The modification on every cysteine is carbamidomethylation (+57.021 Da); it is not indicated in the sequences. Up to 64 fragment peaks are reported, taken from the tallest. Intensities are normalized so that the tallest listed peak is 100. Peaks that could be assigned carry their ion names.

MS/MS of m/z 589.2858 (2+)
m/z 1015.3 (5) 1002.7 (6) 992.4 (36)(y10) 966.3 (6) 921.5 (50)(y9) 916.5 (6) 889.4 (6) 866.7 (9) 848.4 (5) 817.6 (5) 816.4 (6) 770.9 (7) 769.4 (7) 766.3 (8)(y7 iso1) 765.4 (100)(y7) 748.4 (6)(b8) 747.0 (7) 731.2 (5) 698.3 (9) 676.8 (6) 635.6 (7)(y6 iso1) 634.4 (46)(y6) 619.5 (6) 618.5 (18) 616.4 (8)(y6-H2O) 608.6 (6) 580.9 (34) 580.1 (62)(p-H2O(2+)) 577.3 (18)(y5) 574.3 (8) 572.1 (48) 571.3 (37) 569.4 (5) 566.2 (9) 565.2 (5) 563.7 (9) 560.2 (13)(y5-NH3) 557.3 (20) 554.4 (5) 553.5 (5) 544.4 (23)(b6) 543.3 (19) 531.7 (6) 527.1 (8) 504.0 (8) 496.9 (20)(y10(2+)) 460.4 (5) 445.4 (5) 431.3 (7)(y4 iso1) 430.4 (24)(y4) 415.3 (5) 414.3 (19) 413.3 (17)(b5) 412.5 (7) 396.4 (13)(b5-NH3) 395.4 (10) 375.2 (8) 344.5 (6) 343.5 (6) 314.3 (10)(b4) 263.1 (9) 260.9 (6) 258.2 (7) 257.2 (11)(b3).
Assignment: GQAGVMGFPGP[+15.9949]K[+15.9949] - possible; or GQAGVMGFP[+15.9949]GPK[+15.9949] - possible
Protein match: Collagen alpha-1(I) chain (COL1A1, P02452); Precursor neutral mass: 1176.557 Da

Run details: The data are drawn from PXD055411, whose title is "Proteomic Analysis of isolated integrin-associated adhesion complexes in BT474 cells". Organism: Homo sapiens. Measurements were performed with LTQ FT as the instrument. Low-resolution MS/MS; allow 0.5 m/z on fragment masses.